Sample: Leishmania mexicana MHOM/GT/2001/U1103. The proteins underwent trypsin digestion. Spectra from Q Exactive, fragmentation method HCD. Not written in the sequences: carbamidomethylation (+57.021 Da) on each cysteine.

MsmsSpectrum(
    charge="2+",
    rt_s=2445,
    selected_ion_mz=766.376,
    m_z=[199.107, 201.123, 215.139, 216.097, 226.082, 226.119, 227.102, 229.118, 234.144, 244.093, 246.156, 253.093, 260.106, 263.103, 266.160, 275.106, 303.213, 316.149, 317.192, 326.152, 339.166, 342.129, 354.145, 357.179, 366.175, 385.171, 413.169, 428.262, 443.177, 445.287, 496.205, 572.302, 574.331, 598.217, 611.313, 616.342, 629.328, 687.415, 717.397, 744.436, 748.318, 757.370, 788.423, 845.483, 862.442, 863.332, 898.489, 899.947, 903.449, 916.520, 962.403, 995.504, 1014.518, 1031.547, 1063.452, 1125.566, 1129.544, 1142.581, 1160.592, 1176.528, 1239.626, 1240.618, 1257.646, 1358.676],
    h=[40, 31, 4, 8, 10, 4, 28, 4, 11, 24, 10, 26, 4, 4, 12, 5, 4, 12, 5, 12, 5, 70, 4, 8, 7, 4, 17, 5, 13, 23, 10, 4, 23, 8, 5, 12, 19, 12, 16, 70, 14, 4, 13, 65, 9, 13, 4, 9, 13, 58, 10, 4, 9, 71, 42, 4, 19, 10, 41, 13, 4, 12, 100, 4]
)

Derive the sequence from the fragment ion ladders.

The precursor is at m/z 766.376, its charge is 2+, and its neutral mass is 1530.737 Da.

y ladder from the C-terminus, baseline water + proton = 19.018:
y2 303.213: +284.195 = a gap that fits K + R (order open)
y4 445.287: +142.074 = possibly A + A
y5 574.331: +129.044 = E
y6 687.415: +113.084 = L/I
y7 744.436: +57.021 = G
y8 845.483: +101.047 = T
y9 916.520: +71.037 = A
y10 1031.547: +115.027 = D
y11 1160.592: +129.045 = E
y12 1257.646: +97.054 = P
From the last y ion to the intact peptide (MH+): 274.10 = possibly H + H

Result: (274.10 Da)PEDATGLE(142.074 Da)(284.195 Da), incomplete where a mass is shown. Any L could be I.

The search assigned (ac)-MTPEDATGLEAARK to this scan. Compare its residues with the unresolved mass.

(ac)-MT weighs 274.099, for the gap of 274.10.
AA weighs 142.074, for the gap of 142.074.
RK weighs 284.196, for the gap of 284.195.
Total: 1530.735 Da calculated, 1530.737 Da from the precursor.

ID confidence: 0.99
Peak labels:
  1257.646 y12
  1031.547 y10
  342.129 int(PED)
  744.436 y7
  845.483 y8
  916.520 y9
  1160.592 y11
  199.107 int(TP)
  227.102 int(PE)
  574.331 y5
  445.287 y4
  629.328 y12^2+
  413.169 int(PEDA)
  443.177 int(TPED)
  687.415 y6
  1240.618 y12-NH3
  1142.581 y11-H2O
  1014.518 y10-NH3
  598.217 b5-H2O
  275.106 b2
  428.262 y4-NH3
  354.145 b3-H2O
  1239.626 y12-H2O
  757.370 precursor-H2O^2+
  303.213 y2